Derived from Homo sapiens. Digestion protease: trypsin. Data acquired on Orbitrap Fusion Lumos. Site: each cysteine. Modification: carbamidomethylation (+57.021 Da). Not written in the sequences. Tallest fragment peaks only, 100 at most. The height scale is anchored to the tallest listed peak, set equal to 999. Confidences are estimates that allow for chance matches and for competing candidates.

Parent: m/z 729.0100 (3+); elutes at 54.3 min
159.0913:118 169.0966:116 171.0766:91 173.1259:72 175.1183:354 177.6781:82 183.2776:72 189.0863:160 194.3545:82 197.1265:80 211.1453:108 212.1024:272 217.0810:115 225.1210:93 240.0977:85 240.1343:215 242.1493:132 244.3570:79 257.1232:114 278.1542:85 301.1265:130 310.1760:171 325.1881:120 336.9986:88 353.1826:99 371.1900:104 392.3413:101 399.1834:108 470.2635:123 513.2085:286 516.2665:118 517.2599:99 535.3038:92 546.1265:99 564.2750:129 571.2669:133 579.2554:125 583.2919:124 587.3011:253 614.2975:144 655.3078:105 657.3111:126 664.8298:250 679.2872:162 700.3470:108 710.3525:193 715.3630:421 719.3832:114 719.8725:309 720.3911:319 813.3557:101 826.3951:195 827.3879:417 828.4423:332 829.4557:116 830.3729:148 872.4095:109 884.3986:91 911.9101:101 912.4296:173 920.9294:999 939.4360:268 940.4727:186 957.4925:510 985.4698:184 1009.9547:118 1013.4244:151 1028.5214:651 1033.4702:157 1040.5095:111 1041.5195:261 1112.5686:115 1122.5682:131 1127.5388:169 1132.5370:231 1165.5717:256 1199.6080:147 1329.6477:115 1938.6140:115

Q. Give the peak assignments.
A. 159.0913 [W immonium], 175.1183 [y1], 189.0863 [a2], 212.1024 [internal PN], 217.0810 [b2], 242.1493 [internal IQ], 301.1265 [internal NW], 353.1826 [internal EIQ-H2O], 371.1900 [internal EIQ], 513.2085 [internal PNWD], 516.2665 [y4], 579.2554 [b9²⁺], 583.2919 [y10²⁺], 587.3011 [y5], 664.8298 [y11²⁺], 679.2872 [b11²⁺], 715.3630 [y6], 826.3951 [b14-H2O²⁺], 828.4423 [y7], 872.4095 [y14²⁺], 911.9101 [y15-H2O²⁺], 912.4296 [y15-NH3²⁺], 920.9294 [y15²⁺], 940.4727 [y8-NH3], 957.4925 [y8], 1028.5214 [y9], 1040.5095 [y17-H2O²⁺], 1165.5717 [y10]

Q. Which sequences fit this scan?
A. SEKPNWDYHAEIQAFGHR
Assignment confidence: secure, 99%

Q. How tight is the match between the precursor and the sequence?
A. From the calculated m/z, 729.0118, an error of -2.5 ppm follows.

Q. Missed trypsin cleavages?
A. No missed cleavages.

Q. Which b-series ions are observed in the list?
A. b2, b9 and b11.